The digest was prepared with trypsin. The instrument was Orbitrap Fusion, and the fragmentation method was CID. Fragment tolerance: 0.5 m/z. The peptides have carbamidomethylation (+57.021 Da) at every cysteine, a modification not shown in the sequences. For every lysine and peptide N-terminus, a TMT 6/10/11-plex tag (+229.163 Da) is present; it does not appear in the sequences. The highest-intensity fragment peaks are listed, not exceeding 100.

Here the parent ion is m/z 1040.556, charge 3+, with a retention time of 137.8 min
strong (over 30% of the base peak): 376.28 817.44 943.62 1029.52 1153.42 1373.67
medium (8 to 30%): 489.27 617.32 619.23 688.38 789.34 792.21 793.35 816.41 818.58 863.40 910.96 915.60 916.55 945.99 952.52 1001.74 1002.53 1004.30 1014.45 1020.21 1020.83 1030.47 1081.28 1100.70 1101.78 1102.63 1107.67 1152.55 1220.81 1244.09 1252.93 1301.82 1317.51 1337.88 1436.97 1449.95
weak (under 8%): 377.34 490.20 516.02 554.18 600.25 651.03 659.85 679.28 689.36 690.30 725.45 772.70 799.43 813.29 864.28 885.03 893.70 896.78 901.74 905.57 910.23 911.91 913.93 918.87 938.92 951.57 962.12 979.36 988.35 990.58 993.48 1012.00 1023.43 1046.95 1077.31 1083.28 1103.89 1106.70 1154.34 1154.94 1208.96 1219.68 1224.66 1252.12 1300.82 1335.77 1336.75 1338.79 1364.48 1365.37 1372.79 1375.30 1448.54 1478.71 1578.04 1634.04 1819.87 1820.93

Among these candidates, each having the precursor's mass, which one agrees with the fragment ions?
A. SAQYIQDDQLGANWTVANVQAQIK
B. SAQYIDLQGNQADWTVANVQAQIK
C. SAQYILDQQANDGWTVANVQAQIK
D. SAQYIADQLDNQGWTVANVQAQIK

D fits best. The b and y ion matches total 18 for A, 19 for B, 21 for C and 23 for D.

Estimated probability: 99%
Fragment assignments: y1 (376.28), y2 (489.27), y3 (617.32), y4 (688.38), y5 (816.41), y6 (915.60), y7 (1029.52), y8 (1100.70), y10 (1300.82), b4 (679.28), b5 (792.21), b6 (863.40), b9 (1219.68), b11 (1448.54), b12^2 (789.34), b13^2 (817.44), b14 (1819.87), b19^2 (1152.55), b21^2 (1252.12), b23^2 (1372.79), y5-17 (799.43), b10-17 (1317.51), y1 iso1 (377.34), y2 iso1 (490.20), y4 iso1 (689.36), b6 iso1 (864.28), y7 iso1 (1030.47), b14 iso1 (1820.93)